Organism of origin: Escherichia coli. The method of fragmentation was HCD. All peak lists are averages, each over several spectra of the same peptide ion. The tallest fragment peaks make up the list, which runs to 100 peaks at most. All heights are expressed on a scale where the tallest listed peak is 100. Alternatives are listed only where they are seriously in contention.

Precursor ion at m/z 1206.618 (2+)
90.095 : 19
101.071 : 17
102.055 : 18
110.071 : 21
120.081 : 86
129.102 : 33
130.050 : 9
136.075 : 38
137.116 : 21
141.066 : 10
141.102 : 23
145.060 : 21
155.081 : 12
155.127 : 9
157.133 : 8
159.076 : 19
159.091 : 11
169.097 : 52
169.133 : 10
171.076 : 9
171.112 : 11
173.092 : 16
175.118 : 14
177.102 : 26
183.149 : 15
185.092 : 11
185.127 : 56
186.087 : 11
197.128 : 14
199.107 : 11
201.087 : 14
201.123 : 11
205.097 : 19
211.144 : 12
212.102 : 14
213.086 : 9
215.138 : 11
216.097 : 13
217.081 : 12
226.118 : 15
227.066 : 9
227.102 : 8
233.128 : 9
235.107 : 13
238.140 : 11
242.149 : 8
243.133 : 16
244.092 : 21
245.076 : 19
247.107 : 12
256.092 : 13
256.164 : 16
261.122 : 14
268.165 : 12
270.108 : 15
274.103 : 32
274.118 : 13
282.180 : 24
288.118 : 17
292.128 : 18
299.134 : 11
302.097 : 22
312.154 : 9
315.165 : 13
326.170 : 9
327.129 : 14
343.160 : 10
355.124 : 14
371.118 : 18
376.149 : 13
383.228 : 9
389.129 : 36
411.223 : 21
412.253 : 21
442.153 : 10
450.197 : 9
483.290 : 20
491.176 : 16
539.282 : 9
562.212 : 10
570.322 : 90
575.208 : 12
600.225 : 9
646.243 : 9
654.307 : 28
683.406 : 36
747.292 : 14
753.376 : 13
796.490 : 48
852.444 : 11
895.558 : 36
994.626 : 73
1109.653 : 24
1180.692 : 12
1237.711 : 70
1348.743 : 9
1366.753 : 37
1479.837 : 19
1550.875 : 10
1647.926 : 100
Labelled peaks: {"y1+": 185.127, "y2+": 256.164, "y4+": 412.253, "y5+": 483.290, "y6+": 570.322, "y7+": 683.406, "y8+": 796.490, "y9+": 895.558, "y10+": 994.626, "y11+": 1109.653, "y12+": 1180.692, "y13+": 1237.711, "y14+": 1366.753, "y15+": 1479.837, "y16+": 1550.875, "y17+": 1647.926, "b2+": 205.097, "b3+": 292.128, "y14-H2O+": 1348.743, "b3-H2O+": 274.118, "b6-H2O+": 575.208, "b7-H2O+": 646.243, "b8-H2O+": 747.292, "a2+": 177.102, "int SA-H2O": 141.066, "int PA-CO": 141.102, "int SG": 145.060, "int AT-H2O": 155.081, "int SA": 159.076, "int PA": 169.097, "int VA": 171.112, "int AT": 173.092, "int TP": 199.107, "int IS": 201.123, "int LE-CO": 215.138, "int SAG": 216.097, "int ED-CO": 217.081, "int ED-H2O": 227.066, "int FS": 235.107, "int LE": 243.133, "int GAD": 244.092, "int ED": 245.076, "int SGE-H2O": 256.092, "int DAT-H2O": 270.108, "int SGE": 274.103, "int PAL": 282.180, "int DAT": 288.118, "int GED": 302.097, "int SAGV": 315.165, "int GADV": 343.160, "int TPAL": 383.228, "int SGED": 389.129, "int PALE": 411.223, "int PALEGA": 539.282, "immonium E": 102.055, "immonium F": 120.081}
Putative IDs:
1. GFSGEDATPALEGADVVLISAGVAR[+10.0083] [99%]
Elemental formula: C98[13C]6H168N24[15N]4O37
Calculated mass: 2411.2208 Da
Bonds covered: 18 of 24
Residues the ladder does not order: G1-F2, G4-T8, G22-V23